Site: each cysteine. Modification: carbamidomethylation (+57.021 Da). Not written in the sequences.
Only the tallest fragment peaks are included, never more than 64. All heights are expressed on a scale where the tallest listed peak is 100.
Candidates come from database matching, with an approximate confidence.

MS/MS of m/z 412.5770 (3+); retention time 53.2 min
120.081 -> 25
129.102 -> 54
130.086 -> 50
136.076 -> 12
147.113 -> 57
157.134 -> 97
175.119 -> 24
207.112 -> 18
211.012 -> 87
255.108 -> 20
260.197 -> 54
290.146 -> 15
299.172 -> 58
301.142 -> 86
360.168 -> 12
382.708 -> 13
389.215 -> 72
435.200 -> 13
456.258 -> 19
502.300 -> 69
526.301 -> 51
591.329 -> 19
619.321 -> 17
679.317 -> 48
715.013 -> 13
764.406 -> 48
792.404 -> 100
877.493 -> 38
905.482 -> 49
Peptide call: ALDRYPFLLK
Reliability: very strong
Other candidates: none
Chemical formula: C60H94N14O14; Theoretical neutral mass: 1234.7074 Da; Precursor mass error: +1.4 ppm; Intensity explained: 38%; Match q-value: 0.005; Protein match: CydA, cytochrome d ubiquinol oxidase, subunit I (cydA, Q577R6); Location: 420-429; Neutral mass: 1234.709 Da; Residues whose order the peaks leave open: A1-L2, D3-R4, P6-L8
Identified fragments: 147.11 (y(1)), 260.20 (y(2)), 526.30 (y(8)^2+), 456.26 (b(4)), 619.32 (b(5)), 129.10 (y(1)-18), 130.09 (y(1)-17), 157.13 (a(2)), 591.33 (a(5)), 435.20 (int DRY), 120.08 (imm F), 136.08 (imm Y)

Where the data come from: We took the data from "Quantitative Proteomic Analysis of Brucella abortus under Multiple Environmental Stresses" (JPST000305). The biological material was derived from Brucella abortus. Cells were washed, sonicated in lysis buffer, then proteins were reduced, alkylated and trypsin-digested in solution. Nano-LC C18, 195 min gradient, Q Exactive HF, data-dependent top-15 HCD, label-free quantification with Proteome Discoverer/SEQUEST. The sample: strain: 104-M; material: cells. The protein sample was treated with trypsin for digestion.